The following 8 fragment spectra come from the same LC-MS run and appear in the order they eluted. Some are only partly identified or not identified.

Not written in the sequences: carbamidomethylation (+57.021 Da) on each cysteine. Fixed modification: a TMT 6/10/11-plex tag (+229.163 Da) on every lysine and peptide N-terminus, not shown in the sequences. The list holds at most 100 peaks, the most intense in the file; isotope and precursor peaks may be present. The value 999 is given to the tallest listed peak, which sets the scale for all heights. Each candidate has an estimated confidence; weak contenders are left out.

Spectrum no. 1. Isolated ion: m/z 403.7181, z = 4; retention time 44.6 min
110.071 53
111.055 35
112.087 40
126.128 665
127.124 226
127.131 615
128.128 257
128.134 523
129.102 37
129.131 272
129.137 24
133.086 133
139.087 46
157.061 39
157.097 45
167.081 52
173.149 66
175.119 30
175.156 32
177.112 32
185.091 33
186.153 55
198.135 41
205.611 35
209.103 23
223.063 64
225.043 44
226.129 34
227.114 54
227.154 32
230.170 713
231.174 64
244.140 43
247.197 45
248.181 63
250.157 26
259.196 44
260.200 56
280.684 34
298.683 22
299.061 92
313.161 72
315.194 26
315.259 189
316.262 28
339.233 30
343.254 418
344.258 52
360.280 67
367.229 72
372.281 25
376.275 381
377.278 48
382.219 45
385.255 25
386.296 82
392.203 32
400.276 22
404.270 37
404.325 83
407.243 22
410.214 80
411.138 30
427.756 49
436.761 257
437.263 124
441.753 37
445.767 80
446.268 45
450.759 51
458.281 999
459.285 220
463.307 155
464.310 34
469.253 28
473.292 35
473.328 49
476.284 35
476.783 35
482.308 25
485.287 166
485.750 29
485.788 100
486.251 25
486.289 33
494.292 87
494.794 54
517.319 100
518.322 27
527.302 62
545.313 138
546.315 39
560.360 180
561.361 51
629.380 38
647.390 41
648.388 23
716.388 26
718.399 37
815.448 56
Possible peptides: {"LDSPSRS(+79.97)PSK": 0.90, "LDSPS(+79.97)RSPSK": 0.05}
Same sequence; the site is what is uncertain.
Marked peaks, taking the likeliest candidate: 112.087 (immonium R-NH3) | 126.128 (tag reporter) | 127.124 (tag reporter) | 127.131 (tag reporter) | 128.128 (tag reporter) | 128.134 (tag reporter) | 129.131 (tag reporter) | 129.137 (tag reporter) | 157.097 (int SP-CO) | 167.081 (int SP-H2O) | 185.091 (int SP) | 226.129 (int SR-H2O) | 230.170 (tag ion) | 231.174 (tag ion iso1) | 244.140 (int SR) | 280.684 (y3^2) | 315.194 (y4-H3PO4^2) | 315.259 (a1) | 316.262 (a1 iso1) | 343.254 (b1) | 344.258 (b1 iso1) | 376.275 (y1) | 377.278 (y1 iso1) | 411.138 (int SRS(+79.97)) | 436.761 (y6-H3PO4^2) | 437.263 (y6-H3PO4^2 iso1) | 458.281 (b2) | 459.285 (b2 iso1) | 463.307 (y2) | 464.310 (y2 iso1) | 485.287 (y7-H3PO4^2) | 485.750 (y6^2) | 485.788 (y7-H3PO4^2 iso1) | 486.251 (y6^2 iso1) | 486.289 (y7-H3PO4^2 iso2) | 517.319 (a3) | 518.322 (a3 iso1) | 527.302 (b3-H2O) | 545.313 (b3) | 546.315 (b3 iso1) | 560.360 (y3) | 561.361 (y3 iso1) | 629.380 (y4-H3PO4)

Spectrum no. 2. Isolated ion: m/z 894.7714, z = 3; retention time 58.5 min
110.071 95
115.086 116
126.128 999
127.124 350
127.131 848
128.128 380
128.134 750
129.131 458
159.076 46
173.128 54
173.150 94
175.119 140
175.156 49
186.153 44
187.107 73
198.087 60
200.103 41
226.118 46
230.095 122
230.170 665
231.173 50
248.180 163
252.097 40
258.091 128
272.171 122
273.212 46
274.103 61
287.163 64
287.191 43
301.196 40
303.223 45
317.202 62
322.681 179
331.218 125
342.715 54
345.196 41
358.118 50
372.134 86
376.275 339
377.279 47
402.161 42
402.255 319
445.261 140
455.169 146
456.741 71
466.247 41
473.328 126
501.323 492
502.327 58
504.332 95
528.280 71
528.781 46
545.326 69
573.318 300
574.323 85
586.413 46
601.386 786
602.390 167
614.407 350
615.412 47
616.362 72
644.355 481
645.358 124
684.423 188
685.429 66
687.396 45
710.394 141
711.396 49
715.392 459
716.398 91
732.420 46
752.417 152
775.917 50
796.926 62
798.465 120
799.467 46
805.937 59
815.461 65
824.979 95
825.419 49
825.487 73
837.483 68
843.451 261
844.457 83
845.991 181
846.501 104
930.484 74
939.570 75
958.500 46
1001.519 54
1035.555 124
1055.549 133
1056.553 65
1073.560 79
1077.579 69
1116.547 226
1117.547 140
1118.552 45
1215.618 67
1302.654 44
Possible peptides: {"SQQAAQSADVSLNPCNT(+79.97)PQK": 0.99}
Marked peaks: 126.128 (tag reporter) | 127.124 (tag reporter) | 127.131 (tag reporter) | 128.128 (tag reporter) | 128.134 (tag reporter) | 129.131 (tag reporter) | 230.170 (tag ion) | 231.173 (tag ion iso1) | 274.103 (int SAD) | 301.196 (y3^2) | 317.202 (b1) | 342.715 (y4-H3PO4^2) | 372.134 (int NPC) | 376.275 (y1) | 377.279 (y1 iso1) | 402.161 (int QSAD) | 445.261 (b2) | 504.332 (y2) | 528.280 (y7-H3PO4^2) | 528.781 (y7-H3PO4^2 iso1) | 545.326 (a3) | 573.318 (b3) | 574.323 (b3 iso1) | 601.386 (y3) | 602.390 (y3 iso1) | 616.362 (a4) | 644.355 (b4) | 645.358 (b4 iso1) | 684.423 (y4-H3PO4) | 685.429 (y4-H3PO4 iso1) | 687.396 (a5) | 715.392 (b5) | 716.398 (b5 iso1) | 798.465 (y5-H3PO4) | 799.467 (y5-H3PO4 iso1) | 815.461 (a6) | 843.451 (b6) | 844.457 (b6 iso1) | 930.484 (b7) | 958.500 (y6-H3PO4) | 1001.519 (b8) | 1055.549 (y7-H3PO4) | 1056.553 (y7-H3PO4 iso1) | 1116.547 (b9) | 1117.547 (b9 iso1) | 1118.552 (b9 iso2) | 1215.618 (b10) | 1302.654 (b11)

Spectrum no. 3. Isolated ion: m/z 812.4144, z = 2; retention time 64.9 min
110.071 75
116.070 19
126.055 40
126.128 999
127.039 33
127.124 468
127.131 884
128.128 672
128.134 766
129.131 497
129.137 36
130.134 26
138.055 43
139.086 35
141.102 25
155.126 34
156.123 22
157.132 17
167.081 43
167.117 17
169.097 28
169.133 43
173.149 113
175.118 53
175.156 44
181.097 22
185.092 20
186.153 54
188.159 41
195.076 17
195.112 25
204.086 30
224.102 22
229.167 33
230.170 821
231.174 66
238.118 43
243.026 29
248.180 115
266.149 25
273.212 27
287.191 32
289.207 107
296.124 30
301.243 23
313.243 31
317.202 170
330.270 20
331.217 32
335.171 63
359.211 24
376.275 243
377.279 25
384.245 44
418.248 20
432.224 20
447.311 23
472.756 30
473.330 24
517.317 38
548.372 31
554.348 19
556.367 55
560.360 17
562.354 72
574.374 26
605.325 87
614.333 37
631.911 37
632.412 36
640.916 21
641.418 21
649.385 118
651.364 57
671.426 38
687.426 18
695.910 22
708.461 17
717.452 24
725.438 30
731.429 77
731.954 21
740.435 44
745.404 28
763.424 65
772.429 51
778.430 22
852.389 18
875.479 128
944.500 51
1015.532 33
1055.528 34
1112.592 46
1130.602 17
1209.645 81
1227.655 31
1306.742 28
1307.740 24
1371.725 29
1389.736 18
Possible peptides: {"SPPAS(+79.97)PESWK": 0.99}
Marked peaks: 126.128 (tag reporter) | 127.124 (tag reporter) | 127.131 (tag reporter) | 128.128 (tag reporter) | 128.134 (tag reporter) | 129.131 (tag reporter) | 129.137 (tag reporter) | 130.134 (tag reporter) | 230.170 (tag ion) | 231.174 (tag ion iso1) | 266.149 (int PPA) | 289.207 (a1) | 317.202 (b1) | 376.275 (y1) | 377.279 (y1 iso1) | 472.756 (y6-H3PO4^2) | 562.354 (y2) | 605.325 (y9-H3PO4^2) | 649.385 (y3) | 651.364 (b5-H3PO4) | 763.424 (precursor-H3PO4^2) | 778.430 (y4) | 875.479 (y5) | 944.500 (y6-H3PO4) | 1015.532 (y7-H3PO4) | 1112.592 (y8-H3PO4) | 1209.645 (y9-H3PO4)

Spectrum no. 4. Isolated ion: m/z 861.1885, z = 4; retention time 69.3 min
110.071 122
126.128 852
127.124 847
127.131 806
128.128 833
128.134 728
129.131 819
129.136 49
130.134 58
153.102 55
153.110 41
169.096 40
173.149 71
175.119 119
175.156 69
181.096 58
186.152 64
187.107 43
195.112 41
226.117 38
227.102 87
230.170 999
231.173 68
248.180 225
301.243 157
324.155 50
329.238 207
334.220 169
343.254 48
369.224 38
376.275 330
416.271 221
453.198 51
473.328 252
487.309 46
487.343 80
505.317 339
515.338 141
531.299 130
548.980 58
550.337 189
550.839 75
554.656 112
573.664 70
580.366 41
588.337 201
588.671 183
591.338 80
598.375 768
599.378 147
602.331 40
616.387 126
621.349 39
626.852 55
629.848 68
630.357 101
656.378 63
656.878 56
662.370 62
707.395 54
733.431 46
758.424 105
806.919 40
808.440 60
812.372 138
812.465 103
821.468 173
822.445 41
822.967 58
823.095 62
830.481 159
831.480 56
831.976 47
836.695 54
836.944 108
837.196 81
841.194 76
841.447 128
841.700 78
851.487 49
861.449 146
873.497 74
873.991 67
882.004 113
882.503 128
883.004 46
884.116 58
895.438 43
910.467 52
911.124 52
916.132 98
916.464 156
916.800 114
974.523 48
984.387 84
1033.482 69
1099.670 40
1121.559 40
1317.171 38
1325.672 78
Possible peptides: {"VSVTPPEES(+79.97)QNSDTPPRPDRLPLDEK": 0.55, "VSVTPPEESQNS(+79.97)DTPPRPDRLPLDEK": 0.35, "VSVT(+79.97)PPEESQNSDTPPRPDRLPLDEK": 0.05}
Same sequence; the site is what is uncertain.
Marked peaks, taking the likeliest candidate: 126.128 (tag reporter) | 127.124 (tag reporter) | 127.131 (tag reporter) | 128.128 (tag reporter) | 128.134 (tag reporter) | 129.131 (tag reporter) | 129.136 (tag reporter) | 130.134 (tag reporter) | 230.170 (tag ion) | 231.173 (tag ion iso1) | 301.243 (a1) | 324.155 (int PPE) | 329.238 (b1) | 376.275 (y1) | 416.271 (b2) | 453.198 (int PPEE) | 487.309 (y2-H2O) | 487.343 (a3) | 505.317 (y2) | 515.338 (b3) | 550.337 (y7^2) | 550.839 (y7^2 iso1) | 554.656 (y12^3) | 588.337 (y13^3) | 588.671 (y13^3 iso1) | 598.375 (b4-H2O) | 599.378 (b4-H2O iso1) | 602.331 (y3-H2O) | 616.387 (b4) | 656.378 (y9^2) | 656.878 (y9^2 iso1) | 733.431 (y4) | 812.465 (y5-H2O) | 822.967 (y12-NH3^2) | 830.481 (y5) | 831.480 (y5 iso1) | 836.695 (precursor-H3PO4^4) | 836.944 (precursor-H3PO4^4 iso1) | 837.196 (precursor-H3PO4^4 iso2) | 873.497 (y13-NH3^2) | 873.991 (y13-NH3^2 iso1) | 882.004 (y13^2) | 882.503 (y13^2 iso1) | 883.004 (y13^2 iso2) | 974.523 (y15-NH3^2) | 1099.670 (y7)

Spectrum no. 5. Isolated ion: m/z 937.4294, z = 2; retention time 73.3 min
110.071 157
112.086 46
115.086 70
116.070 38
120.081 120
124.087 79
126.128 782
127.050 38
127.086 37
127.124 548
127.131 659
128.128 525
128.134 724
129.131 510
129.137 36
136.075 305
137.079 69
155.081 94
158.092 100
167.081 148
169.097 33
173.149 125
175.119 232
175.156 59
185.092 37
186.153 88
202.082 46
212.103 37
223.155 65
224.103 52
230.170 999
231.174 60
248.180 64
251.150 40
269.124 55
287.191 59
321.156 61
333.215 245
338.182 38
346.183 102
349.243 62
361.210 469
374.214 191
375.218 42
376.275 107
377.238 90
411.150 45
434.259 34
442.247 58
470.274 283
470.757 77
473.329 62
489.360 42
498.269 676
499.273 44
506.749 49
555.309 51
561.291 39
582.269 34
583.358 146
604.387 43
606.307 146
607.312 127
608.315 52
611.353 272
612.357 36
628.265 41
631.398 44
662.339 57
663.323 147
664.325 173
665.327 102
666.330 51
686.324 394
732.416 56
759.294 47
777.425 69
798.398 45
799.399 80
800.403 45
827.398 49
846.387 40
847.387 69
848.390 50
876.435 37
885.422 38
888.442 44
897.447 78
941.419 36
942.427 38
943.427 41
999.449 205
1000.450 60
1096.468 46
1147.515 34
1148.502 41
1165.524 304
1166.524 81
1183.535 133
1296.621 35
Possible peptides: {"MHLPS(+79.97)PTDSNFYR": 0.99}
Marked peaks: 110.071 (immonium H) | 112.086 (immonium R-NH3) | 120.081 (immonium F) | 126.128 (tag reporter) | 127.124 (tag reporter) | 127.131 (tag reporter) | 128.128 (tag reporter) | 128.134 (tag reporter) | 129.131 (tag reporter) | 129.137 (tag reporter) | 136.075 (immonium Y) | 137.079 (immonium Y iso1) | 158.092 (y1-NH3) | 175.119 (y1) | 202.082 (int SN) | 223.155 (int HL-CO) | 230.170 (tag ion) | 231.174 (tag ion iso1) | 251.150 (int HL) | 321.156 (y2-NH3) | 333.215 (a1) | 338.182 (y2) | 361.210 (b1) | 470.274 (a2) | 498.269 (b2) | 499.273 (b2 iso1) | 582.269 (y4-NH3) | 583.358 (a3) | 611.353 (b3) | 612.357 (b3 iso1) | 686.324 (y5) | 777.425 (b5-H3PO4) | 888.442 (precursor-H3PO4^2) | 999.449 (y8) | 1000.450 (y8 iso1) | 1165.524 (y10-H3PO4) | 1166.524 (y10-H3PO4 iso1)

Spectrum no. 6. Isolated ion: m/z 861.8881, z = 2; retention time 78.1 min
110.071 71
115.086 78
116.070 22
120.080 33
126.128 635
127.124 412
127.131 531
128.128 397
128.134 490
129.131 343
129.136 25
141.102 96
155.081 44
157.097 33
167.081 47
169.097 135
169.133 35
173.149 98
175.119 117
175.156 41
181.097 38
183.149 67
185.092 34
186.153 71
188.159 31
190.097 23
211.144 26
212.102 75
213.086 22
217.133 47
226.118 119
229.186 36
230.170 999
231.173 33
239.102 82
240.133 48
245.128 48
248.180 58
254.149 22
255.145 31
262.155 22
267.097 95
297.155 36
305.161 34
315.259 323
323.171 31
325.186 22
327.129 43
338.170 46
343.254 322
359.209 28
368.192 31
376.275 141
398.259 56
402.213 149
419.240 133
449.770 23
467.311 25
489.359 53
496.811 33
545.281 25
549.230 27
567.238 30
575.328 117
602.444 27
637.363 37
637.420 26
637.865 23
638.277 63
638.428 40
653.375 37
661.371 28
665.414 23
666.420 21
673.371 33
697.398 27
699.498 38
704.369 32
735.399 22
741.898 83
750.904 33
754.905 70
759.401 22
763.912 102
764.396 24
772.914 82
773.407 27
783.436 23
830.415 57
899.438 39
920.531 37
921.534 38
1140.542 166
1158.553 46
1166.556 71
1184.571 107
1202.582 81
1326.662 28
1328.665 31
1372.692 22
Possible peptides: {"LPS(+79.97)TSGS(+79.97)EGVPFR": 0.40, "LPSTS(+79.97)GS(+79.97)EGVPFR": 0.35, "LPST(+79.97)SGS(+79.97)EGVPFR": 0.15}
Same sequence; the site is what is uncertain.
Marked peaks, taking the likeliest candidate: 120.080 (immonium F) | 126.128 (tag reporter) | 127.124 (tag reporter) | 127.131 (tag reporter) | 128.128 (tag reporter) | 128.134 (tag reporter) | 129.131 (tag reporter) | 129.136 (tag reporter) | 175.119 (y1) | 230.170 (tag ion) | 231.173 (tag ion iso1) | 254.149 (int GVP) | 305.161 (y2-NH3) | 315.259 (a1) | 343.254 (b1) | 402.213 (y3-NH3) | 419.240 (y3) | 575.328 (y5) | 704.369 (y6) | 830.415 (y8-H3PO4)

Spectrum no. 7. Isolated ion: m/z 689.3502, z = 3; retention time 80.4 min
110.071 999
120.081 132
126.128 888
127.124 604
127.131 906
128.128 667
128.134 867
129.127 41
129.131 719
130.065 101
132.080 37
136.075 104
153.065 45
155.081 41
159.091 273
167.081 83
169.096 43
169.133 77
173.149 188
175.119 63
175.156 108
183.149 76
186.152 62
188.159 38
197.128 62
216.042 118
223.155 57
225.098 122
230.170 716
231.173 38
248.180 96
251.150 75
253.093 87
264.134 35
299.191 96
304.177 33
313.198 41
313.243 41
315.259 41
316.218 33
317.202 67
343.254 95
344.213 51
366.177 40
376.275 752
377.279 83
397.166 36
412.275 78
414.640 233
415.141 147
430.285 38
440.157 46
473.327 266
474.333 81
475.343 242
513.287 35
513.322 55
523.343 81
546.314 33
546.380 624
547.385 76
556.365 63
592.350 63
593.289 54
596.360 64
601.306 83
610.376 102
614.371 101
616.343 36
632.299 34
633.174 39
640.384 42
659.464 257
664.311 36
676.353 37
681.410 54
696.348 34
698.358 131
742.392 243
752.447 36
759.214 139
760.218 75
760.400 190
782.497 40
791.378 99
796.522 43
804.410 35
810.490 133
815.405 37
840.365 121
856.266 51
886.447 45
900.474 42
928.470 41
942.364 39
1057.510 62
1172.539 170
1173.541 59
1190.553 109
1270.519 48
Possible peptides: {"SLT(+79.97)NDWEDHLAVK": 0.75, "S(+79.97)LTNDWEDHLAVK": 0.25}
Same sequence; the site is what is uncertain.
Marked peaks, taking the likeliest candidate: 110.071 (immonium H) | 126.128 (tag reporter) | 127.124 (tag reporter) | 127.131 (tag reporter) | 128.128 (tag reporter) | 128.134 (tag reporter) | 129.127 (tag reporter) | 129.131 (tag reporter) | 159.091 (immonium W) | 223.155 (int HL-CO) | 225.098 (int DH-CO) | 230.170 (tag ion) | 231.173 (tag ion iso1) | 251.150 (int HL) | 253.093 (int DH) | 317.202 (b1) | 366.177 (int DHL) | 376.275 (y1) | 377.279 (y1 iso1) | 412.275 (b2-H2O) | 430.285 (b2) | 475.343 (y2) | 513.322 (b3-H3PO4) | 546.380 (y3) | 547.385 (y3 iso1) | 593.289 (b3-H2O) | 659.464 (y4) | 742.392 (b5-H3PO4) | 796.522 (y5) | 840.365 (b5) | 928.470 (b6-H3PO4) | 1057.510 (b7-H3PO4) | 1172.539 (b8-H3PO4) | 1173.541 (b8-H3PO4 iso1) | 1270.519 (b8)

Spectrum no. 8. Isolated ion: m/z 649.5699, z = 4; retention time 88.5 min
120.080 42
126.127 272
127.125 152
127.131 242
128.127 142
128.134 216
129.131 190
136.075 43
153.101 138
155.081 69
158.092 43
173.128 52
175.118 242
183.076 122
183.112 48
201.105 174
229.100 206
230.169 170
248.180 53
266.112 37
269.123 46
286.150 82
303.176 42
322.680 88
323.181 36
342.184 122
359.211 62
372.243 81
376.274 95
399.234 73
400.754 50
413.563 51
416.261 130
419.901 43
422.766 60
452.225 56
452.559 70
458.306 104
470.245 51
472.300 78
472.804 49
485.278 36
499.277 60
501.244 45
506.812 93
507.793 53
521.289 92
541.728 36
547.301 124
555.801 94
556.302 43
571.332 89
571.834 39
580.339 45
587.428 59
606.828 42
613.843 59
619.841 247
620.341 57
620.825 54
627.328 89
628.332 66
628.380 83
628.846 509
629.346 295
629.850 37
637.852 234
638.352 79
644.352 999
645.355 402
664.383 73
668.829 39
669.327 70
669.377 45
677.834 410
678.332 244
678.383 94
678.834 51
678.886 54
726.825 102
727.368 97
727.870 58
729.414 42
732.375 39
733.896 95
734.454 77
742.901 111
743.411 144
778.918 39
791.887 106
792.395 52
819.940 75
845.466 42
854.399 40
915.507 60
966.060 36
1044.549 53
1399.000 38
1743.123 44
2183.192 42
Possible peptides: {"KSS(+79.97)TVS(+79.97)EDVEATVPMLQR": 0.55, "KS(+79.97)STVS(+79.97)EDVEATVPMLQR": 0.40}
Same sequence; the site is what is uncertain.
Marked peaks, taking the likeliest candidate: 126.127 (tag reporter) | 127.125 (tag reporter) | 127.131 (tag reporter) | 128.127 (tag reporter) | 128.134 (tag reporter) | 129.131 (tag reporter) | 158.092 (y1-NH3) | 175.118 (y1) | 230.169 (tag ion) | 286.150 (y2-NH3) | 303.176 (y2) | 322.680 (y5^2) | 323.181 (y5^2 iso1) | 342.184 (int PML) | 372.243 (b3-H3PO4^2) | 399.234 (y3-NH3) | 416.261 (y3) | 422.766 (b4-H3PO4^2) | 470.245 (int PMLQ) | 472.300 (b5-H3PO4^2) | 472.804 (b5-H3PO4^2 iso1) | 521.289 (b5^2) | 547.301 (y4) | 555.801 (b6-H3PO4^2) | 556.302 (b6-H3PO4^2 iso1) | 587.428 (b1) | 620.825 (y11-H2O^2) | 627.328 (y5-NH3) | 628.332 (y5-NH3 iso1) | 644.352 (y5) | 645.355 (y5 iso1) | 677.834 (b8-H3PO4^2) | 678.332 (b8-H3PO4^2 iso1) | 678.834 (b8-H3PO4^2 iso2) | 726.825 (b8^2) | 727.368 (b9-H3PO4^2) | 727.870 (b9-H3PO4^2 iso1) | 791.887 (b10-H3PO4^2) | 792.395 (b10-H3PO4^2 iso1) | 915.507 (y8) | 1044.549 (y9)

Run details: The biological source of the sample is Homo sapiens. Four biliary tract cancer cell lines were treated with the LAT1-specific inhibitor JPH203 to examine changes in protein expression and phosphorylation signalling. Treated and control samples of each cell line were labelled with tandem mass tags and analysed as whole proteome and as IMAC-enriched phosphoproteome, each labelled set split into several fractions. Sample conditions: strain: HuCCT1; material: biliary tract cancer cells; extract: IMAC phosphopeptide enrichment. The protease used was trypsin. Spectra were acquired on Q Exactive.